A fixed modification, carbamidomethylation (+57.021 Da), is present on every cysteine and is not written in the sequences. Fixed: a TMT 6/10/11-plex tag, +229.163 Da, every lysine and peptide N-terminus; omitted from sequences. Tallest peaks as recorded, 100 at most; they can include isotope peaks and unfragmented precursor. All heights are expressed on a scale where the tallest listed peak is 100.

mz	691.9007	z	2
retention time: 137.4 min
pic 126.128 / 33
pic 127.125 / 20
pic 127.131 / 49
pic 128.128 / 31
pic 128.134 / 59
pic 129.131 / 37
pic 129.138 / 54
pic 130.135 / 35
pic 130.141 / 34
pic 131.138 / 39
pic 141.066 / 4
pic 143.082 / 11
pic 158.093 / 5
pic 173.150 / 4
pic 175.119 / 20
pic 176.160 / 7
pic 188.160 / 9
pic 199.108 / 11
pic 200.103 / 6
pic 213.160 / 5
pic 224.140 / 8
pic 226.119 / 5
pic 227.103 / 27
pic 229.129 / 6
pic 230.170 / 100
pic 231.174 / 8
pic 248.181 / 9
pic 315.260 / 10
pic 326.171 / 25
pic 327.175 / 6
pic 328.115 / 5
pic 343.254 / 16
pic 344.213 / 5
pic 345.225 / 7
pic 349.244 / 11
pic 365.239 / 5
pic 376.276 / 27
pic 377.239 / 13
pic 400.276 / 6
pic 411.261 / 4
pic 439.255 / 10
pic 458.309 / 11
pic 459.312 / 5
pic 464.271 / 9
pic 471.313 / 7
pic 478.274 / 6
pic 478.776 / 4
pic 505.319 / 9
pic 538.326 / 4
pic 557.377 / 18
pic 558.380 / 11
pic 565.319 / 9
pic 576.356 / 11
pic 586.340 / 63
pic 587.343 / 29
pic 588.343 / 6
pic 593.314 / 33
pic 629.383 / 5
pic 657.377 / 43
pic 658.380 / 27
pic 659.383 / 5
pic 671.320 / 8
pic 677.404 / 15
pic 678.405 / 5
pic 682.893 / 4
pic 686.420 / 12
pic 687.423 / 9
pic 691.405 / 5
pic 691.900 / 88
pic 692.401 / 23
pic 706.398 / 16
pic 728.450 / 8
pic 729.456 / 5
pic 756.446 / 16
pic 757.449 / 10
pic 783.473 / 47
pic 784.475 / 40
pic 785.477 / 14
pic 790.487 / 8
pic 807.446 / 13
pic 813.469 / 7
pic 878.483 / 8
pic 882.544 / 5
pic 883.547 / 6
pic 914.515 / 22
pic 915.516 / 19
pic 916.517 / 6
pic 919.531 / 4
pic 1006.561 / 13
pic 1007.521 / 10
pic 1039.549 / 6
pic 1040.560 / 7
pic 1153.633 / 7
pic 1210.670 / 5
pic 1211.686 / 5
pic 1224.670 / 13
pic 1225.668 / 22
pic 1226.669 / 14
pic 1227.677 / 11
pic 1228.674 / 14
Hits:
1) FSELTAEK | 0.99
Formula: C57[13C]8H105N11[15N]2O19
Precursor error: +0.7 ppm
Explained intensity: 50%
Source protein: T-complex protein 1 subunit epsilon (CCT5, P48643)
Protein's organism: Homo sapiens
Precursor neutral mass: 1381.787 Da
Order not shown by the fragments: none
Fragment ions:
376.276 y_1
505.319 y_2
576.356 y_3
677.404 y_4
790.487 y_5
919.531 y_6
1006.561 y_7
377.239 b_1
464.271 b_2
593.314 b_3
706.398 b_4
807.446 b_5
878.483 b_6
1007.521 b_7
349.244 a_1
565.319 a_3
678.405 a_4
682.893 precursor-H2O 2+
691.900 precursor 2+
230.170 cleaved tag
126.128 reporter
127.125 reporter
127.131 reporter
128.128 reporter
128.134 reporter
129.131 reporter
129.138 reporter
130.135 reporter
130.141 reporter
131.138 reporter
231.174 cleaved tag 13C
692.401 precursor 2+ 13C

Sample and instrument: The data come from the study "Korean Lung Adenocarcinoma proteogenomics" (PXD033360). Material from Homo sapiens was analysed. Recorded for this sample: material: lung tissue; clinical group: never-smoker lung adenocarcinoma without EGFR or ALK alteration; extract: tryptic peptides, high-pH reversed-phase fraction, global proteome; fraction: 21. Enzymatic digestion was performed using trypsin. Recorded with HCD fragmentation (instrument: Q Exactive).